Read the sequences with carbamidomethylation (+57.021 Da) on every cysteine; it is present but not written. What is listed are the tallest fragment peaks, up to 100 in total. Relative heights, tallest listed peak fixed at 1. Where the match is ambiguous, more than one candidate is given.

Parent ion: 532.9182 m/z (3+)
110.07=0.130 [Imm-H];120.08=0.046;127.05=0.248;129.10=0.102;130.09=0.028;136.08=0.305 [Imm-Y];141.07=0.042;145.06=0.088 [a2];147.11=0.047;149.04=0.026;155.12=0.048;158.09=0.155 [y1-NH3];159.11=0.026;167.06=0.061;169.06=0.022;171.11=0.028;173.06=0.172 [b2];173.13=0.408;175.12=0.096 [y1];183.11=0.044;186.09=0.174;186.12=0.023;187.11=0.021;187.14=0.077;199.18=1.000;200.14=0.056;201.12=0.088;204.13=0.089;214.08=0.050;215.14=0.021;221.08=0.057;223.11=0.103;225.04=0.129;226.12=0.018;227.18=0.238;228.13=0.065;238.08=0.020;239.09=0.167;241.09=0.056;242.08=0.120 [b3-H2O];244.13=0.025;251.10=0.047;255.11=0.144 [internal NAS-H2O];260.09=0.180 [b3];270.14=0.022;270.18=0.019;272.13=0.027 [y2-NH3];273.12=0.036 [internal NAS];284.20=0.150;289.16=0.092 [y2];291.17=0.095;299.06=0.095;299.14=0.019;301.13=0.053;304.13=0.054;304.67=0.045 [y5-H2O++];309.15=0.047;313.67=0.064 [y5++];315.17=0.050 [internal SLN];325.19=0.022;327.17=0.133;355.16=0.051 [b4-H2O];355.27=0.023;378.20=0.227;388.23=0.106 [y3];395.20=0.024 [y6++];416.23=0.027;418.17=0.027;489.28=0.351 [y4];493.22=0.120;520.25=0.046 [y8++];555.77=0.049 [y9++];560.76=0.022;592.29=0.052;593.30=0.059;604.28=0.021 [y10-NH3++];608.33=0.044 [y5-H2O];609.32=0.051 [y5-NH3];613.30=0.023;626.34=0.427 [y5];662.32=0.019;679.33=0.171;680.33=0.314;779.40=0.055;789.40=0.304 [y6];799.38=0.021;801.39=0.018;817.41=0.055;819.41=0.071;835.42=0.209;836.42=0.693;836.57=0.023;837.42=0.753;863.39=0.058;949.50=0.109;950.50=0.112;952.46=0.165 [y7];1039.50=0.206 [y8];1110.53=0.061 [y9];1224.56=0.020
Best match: GDSLNASYYHTVNR, 99%
Elemental formula: C68H101N21O24
Calculated mass: 1595.7328 Da
Error: -0.0 ppm
Intensity explained: 32%
Bond coverage: 11 of 13
From protein: Uncharacterized protein (LOC100170756, I1N628)
Location: 179-192
Observed mass: 1595.733 Da

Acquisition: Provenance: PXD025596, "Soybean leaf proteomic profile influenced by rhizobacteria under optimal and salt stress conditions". Organism of origin: Glycine max. Sample details: material: leaf; setting: growth chamber, vermiculite; time: 28 days after planting. Proteolysis: trypsin. Data acquired on Q Exactive HF.